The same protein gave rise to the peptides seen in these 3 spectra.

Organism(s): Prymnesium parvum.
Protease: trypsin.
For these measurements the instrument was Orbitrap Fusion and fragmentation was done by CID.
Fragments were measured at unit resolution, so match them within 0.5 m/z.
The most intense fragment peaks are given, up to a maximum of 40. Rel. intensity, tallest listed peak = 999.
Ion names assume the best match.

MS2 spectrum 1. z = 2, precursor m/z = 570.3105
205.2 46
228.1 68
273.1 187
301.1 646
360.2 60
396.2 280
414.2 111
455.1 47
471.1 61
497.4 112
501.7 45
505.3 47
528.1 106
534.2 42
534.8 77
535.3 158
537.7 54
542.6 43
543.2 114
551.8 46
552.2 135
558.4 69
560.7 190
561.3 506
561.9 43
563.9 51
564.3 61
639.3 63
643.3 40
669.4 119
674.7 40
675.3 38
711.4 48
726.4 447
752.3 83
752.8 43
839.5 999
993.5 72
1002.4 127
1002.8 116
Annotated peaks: 669.4 y7 | 726.4 y8 | 839.5 y9 | 1002.4 y10 | 301.1 b2 | 414.2 b3 | 471.1 b4 | 639.3 b6 | 993.5 b10 | 497.4 b10 2+ | 228.1 y2-H2O | 396.2 b3-H2O | 273.1 a2 | 561.3 p-H2O 2+
Proposed sequence: HYLGPAPASVK
How sure: 0.99
Competing matches: nothing close

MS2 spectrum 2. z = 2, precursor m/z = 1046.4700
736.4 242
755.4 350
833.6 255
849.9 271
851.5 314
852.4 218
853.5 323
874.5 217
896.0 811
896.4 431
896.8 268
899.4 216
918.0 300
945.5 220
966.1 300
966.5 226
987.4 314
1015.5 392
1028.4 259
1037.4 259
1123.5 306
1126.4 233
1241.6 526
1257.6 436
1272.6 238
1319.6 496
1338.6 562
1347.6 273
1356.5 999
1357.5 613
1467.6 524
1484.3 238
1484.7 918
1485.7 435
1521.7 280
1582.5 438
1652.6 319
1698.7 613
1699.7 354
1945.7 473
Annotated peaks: 853.5 y7 | 1126.4 y10 | 1241.6 y11 | 1356.5 y12 | 1484.7 y13 | 1698.7 y15 | 849.9 y15 2+ | 899.4 y16 2+ | 736.4 b6 | 851.5 b7 | 966.1 b8 | 1582.5 b14 | 1945.7 b17 | 833.6 b7-H2O | 1037.4 p-H2O 2+ | 852.4 b7 isotope | 1357.5 y12 isotope | 1485.7 y13 isotope | 1699.7 y15 isotope
Proposed sequence: MYVTLQDDGSEDDLSYIK
How sure: 0.99
Competing matches: nothing close

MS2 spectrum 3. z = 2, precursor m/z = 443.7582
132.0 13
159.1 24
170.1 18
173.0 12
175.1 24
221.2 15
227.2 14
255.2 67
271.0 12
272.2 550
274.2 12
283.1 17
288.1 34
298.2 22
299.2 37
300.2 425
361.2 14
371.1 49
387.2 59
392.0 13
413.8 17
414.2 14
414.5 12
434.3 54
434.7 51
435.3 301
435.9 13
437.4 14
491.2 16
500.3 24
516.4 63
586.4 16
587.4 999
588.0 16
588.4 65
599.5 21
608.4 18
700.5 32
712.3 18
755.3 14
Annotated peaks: 175.1 y1 | 288.1 y2 | 387.2 y3 | 516.4 y4 | 587.4 y5 | 700.5 y6 | 300.2 b2 | 371.1 b3 | 500.3 b4 | 599.5 b5 | 272.2 a2 | 434.7 p-H2O 2+
Proposed sequence: WIAEVLR
How sure: 0.99
Competing matches: nothing close

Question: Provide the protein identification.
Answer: 6-phosphofructo-2-kinase domain-containing protein (AB1Y20_020485, A0AB34JXP8).

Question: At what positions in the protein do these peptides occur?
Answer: WIAEVLR (220-226), MYVTLQDDGSEDDLSYIK (282-299), HYLGPAPASVK (626-636).

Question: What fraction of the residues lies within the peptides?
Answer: They cover 6% of the protein, 36 of its 651 residues.